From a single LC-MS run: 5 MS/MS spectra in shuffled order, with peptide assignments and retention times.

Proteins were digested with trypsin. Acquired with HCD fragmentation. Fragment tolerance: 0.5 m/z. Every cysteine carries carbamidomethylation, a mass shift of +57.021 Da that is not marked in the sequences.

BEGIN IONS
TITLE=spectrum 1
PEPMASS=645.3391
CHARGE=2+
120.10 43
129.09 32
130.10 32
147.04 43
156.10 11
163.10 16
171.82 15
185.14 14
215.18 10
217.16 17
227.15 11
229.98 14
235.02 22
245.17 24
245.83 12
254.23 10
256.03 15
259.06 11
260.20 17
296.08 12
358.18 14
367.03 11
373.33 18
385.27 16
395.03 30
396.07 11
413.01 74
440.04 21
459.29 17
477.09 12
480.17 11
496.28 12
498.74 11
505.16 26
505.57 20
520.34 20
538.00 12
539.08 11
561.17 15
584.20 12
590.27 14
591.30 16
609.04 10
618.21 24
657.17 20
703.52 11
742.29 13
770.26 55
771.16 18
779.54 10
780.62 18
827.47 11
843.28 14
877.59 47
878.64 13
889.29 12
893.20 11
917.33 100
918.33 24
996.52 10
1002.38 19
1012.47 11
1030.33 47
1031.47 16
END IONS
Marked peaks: 147.04 is y1; 260.20 is y2; 373.33 is y3; 520.34 is y4; 780.62 is y6; 877.59 is y7; 413.01 is b3; 657.17 is b5; 770.26 is b6; 917.33 is b7; 1030.33 is b8; 129.09 is y1-H2O; 395.03 is b3-H2O; 1012.47 is b8-H2O; 120.10 is Imm-F; 396.07 is b3-H2O iso1; 771.16 is b6 iso1; 878.64 is y7 iso1; 918.33 is b7 iso1; 1031.47 is b8 iso1
Peptide call: CDHPFLFLIK
Conf.: 0.99
tR = 68.4 min

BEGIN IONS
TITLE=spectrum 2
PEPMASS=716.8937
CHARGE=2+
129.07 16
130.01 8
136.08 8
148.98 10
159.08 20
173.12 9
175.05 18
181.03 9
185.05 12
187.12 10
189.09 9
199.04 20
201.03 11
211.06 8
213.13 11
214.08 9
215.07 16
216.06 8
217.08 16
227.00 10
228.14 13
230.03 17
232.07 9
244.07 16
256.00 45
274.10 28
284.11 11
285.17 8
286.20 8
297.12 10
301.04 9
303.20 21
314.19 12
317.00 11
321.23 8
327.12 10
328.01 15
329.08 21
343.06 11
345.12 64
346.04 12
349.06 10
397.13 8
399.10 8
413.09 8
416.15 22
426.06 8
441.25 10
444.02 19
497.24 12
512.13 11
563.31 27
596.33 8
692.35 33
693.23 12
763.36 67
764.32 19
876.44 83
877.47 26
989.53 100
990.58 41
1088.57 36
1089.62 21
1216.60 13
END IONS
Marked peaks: 175.05 is y1; 232.07 is y2; 303.20 is y3; 563.31 is y5; 692.35 is y6; 763.36 is y7; 876.44 is y8; 989.53 is y9; 1088.57 is y10; 1216.60 is y12; 217.08 is b2; 274.10 is b3; 345.12 is b4; 444.02 is b5; 215.07 is y2-NH3; 286.20 is y3-NH3; 199.04 is b2-H2O; 256.00 is b3-H2O; 327.12 is b4-H2O; 426.06 is b5-H2O; 189.09 is a2; 416.15 is y4 or a5; 693.23 is y6 iso1; 764.32 is y7 iso1; 877.47 is y8 iso1; 990.58 is y9 iso1; 1089.62 is y10 iso1
Peptide call: DTGAVLLAEFLAGR
Conf.: 0.99
tR = 88.7 min

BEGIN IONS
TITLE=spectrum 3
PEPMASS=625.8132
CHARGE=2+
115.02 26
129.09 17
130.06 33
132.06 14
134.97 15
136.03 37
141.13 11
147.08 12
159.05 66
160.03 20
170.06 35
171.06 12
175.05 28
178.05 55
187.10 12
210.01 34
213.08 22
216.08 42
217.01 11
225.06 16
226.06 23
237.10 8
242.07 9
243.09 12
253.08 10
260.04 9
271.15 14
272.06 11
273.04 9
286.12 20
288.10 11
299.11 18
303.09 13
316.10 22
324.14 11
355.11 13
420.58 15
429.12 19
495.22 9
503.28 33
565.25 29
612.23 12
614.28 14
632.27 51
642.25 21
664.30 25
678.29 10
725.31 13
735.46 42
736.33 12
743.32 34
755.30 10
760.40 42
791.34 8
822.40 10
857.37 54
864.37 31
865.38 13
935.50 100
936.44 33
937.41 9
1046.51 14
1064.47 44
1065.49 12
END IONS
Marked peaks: 175.05 is y1; 303.09 is y2; 565.25 is y4; 664.30 is y5; 735.46 is y6; 864.37 is y7; 935.50 is y8; 1064.47 is y9; 316.10 is b2; 286.12 is y2-NH3; 1046.51 is y9-H2O; 288.10 is a2; 136.03 is Imm-Y; 736.33 is y6 iso1; 865.38 is y7 iso1; 936.44 is y8 iso1; 1065.49 is y9 iso1
Peptide call: WEAEAVYVQR
Conf.: 0.99
tR = 42.9 min

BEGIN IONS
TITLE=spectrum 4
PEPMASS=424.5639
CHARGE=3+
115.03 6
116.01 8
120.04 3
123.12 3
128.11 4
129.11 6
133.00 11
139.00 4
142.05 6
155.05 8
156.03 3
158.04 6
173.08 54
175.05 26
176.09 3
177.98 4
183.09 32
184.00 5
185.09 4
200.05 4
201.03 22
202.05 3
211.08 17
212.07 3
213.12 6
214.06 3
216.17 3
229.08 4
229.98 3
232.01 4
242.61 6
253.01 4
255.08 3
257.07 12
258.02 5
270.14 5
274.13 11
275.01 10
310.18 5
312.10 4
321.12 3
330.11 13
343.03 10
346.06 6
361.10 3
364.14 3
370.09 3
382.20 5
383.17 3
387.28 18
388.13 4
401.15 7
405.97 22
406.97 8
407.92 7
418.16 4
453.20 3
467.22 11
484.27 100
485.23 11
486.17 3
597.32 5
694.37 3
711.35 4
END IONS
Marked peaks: 175.05 is y1; 274.13 is y2; 387.28 is y3; 484.27 is y4; 597.32 is y5; 711.35 is y6; 201.03 is b2; 330.11 is b3; 401.15 is b4; 158.04 is y1-NH3; 257.07 is y2-NH3; 467.22 is y4-NH3; 183.09 is b2-H2O; 312.10 is b3-H2O; 173.08 is a2; 388.13 is y3 iso1; 485.23 is y4 iso1
Peptide call: TVEACNLPIVR
Conf.: 0.99
tR = 48.0 min

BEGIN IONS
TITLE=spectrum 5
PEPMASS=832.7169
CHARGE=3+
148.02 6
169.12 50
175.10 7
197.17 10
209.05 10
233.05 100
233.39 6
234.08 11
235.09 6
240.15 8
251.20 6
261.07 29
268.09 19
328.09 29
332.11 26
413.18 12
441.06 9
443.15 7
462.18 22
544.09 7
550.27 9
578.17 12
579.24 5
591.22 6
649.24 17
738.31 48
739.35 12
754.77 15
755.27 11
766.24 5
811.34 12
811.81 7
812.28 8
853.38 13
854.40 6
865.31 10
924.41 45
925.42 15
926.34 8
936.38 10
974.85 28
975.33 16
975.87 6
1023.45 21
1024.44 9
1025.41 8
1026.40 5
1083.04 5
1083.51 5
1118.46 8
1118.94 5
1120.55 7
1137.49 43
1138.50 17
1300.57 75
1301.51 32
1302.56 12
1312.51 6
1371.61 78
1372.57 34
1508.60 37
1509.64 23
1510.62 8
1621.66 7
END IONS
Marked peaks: 175.10 is y1; 462.18 is y4; 591.22 is y5; 738.31 is y6; 853.38 is y7; 924.41 is y8; 1023.45 is y9; 1137.49 is y10; 1300.57 is y11; 1371.61 is y12; 1508.60 is y13; 754.77 is y13^2; 1621.66 is y14; 811.34 is y14^2; 974.85 is y17^2; 1083.04 is y19^2; 1118.94 is y20^2; 261.07 is b2; 332.11 is b3; 1120.55 is y10-NH3; 233.05 is a2; 739.35 is y6 iso1; 854.40 is y7 iso1; 925.42 is y8 iso1; 1024.44 is y9 iso1; 1138.50 is y10 iso1; 1301.51 is y11 iso1; 1372.57 is y12 iso1; 1509.64 is y13 iso1
Peptide call: M(+15.99)IATDPDDIHAYNVADFESLSR
Conf.: 0.99
tR = 64.3 min